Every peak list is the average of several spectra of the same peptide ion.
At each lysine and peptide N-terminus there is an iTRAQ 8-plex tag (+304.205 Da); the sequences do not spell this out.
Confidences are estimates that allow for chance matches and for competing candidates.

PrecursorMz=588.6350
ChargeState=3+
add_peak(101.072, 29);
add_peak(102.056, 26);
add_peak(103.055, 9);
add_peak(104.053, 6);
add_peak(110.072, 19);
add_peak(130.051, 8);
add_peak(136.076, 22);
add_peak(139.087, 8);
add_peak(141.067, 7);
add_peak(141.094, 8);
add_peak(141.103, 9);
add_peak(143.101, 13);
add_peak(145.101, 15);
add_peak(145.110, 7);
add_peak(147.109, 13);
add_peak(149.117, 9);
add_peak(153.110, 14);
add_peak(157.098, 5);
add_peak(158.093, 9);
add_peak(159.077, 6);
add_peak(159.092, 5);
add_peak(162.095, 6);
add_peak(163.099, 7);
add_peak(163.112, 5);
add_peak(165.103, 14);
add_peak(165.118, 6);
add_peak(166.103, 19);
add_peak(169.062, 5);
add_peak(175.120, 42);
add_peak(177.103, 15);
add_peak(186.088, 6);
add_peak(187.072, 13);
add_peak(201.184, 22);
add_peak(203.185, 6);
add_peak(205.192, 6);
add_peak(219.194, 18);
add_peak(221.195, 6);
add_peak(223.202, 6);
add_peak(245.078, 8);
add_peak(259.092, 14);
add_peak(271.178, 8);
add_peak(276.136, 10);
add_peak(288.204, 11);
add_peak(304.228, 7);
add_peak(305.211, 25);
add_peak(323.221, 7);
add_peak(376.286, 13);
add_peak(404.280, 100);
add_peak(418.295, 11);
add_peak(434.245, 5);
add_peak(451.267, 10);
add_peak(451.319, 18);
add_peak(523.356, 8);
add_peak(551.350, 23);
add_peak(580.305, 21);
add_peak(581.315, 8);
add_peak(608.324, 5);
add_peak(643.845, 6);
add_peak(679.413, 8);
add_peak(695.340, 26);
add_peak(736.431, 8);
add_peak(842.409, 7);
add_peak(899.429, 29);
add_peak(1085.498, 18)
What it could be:
  VFQGEGFDEYLR - near certain, 99%
PTMs: only the fixed ones; Calculated monoisotopic mass: 1762.8833 Da; Protein: Ribosomal RNA large subunit methyltransferase E (rlmE, P0C0R7)
Fragment matches:
101.072	Imm-Q
102.056	Imm-E
136.076	Imm-Y
158.093	y1-NH3
159.077	int. GE-CO
169.062	int. GE-H2O
175.120	y1
186.088	int. QG
187.072	int. GE
245.078	int. DE
271.178	y2-NH3
276.136	int. FQ
288.204	y2
305.211	cleaved tag
376.286	a1
404.280	b1
434.245	y3-NH3
451.267	y3
523.356	a2
551.350	b2
580.305	y4
581.315	y4 13C
679.413	b3
695.340	y5
736.431	b4
842.409	y6
899.429	y7
1085.498	y9

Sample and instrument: The material is from Escherichia coli. Acquired with HCD fragmentation.